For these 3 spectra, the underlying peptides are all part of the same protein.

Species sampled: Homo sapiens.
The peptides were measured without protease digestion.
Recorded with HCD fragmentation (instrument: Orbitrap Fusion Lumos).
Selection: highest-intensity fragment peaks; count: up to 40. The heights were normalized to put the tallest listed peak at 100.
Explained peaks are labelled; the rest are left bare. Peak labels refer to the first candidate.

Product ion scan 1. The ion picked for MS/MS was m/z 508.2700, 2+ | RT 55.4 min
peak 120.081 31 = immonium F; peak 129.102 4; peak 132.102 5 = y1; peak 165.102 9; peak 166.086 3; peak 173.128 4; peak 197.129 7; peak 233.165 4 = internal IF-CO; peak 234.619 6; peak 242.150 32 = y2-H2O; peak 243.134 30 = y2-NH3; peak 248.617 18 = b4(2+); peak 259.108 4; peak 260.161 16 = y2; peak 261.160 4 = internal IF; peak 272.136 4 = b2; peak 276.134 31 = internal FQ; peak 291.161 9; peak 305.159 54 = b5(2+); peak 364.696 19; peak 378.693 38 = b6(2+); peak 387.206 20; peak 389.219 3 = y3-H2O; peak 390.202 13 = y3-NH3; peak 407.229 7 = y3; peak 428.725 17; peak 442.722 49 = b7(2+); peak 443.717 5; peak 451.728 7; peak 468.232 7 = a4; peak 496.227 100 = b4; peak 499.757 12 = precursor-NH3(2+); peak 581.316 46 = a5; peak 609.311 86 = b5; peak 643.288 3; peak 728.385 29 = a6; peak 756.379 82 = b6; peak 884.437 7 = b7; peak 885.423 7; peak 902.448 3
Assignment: RDSHIFQL
Certainty: fairly confident, 95%
Close rivals: none close

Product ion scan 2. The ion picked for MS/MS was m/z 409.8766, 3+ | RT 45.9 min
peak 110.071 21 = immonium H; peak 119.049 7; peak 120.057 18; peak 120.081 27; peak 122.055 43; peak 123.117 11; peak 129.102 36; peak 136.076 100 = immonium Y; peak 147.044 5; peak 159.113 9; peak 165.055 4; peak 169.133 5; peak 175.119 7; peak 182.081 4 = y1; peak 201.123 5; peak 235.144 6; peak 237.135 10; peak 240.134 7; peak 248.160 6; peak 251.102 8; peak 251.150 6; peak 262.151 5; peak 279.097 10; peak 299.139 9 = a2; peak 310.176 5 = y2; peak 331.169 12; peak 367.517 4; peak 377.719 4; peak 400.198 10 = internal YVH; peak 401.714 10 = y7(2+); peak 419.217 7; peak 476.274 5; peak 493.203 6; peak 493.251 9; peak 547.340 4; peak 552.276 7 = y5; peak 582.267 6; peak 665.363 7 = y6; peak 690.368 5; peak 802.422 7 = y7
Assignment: YYVHLGGQKY
Certainty: confident, 99%
Close rivals: none close

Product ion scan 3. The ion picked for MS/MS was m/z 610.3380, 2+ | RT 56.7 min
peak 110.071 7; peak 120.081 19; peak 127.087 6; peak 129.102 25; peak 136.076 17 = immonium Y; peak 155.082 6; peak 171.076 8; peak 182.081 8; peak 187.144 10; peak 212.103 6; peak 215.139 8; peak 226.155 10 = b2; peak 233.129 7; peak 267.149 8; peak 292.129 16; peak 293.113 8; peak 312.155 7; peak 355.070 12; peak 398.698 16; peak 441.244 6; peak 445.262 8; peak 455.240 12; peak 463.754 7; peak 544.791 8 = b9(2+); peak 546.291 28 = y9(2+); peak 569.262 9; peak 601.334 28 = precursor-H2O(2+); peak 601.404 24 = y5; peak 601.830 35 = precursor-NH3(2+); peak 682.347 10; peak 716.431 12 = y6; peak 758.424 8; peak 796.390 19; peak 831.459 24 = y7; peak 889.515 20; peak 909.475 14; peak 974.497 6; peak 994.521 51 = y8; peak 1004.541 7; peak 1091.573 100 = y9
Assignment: KPYDDSRLLL
Certainty: confident, 99%
Close rivals: none close
Likely interfering peptide: FFHHINLQY, charge 2, m/z 609.81; its peaks: y1 182.081, b4 569.262, b5 682.347, b6 796.390, b7 909.475

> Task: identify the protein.
E3 ubiquitin-protein ligase RNF213 (RNF213, Q63HN8).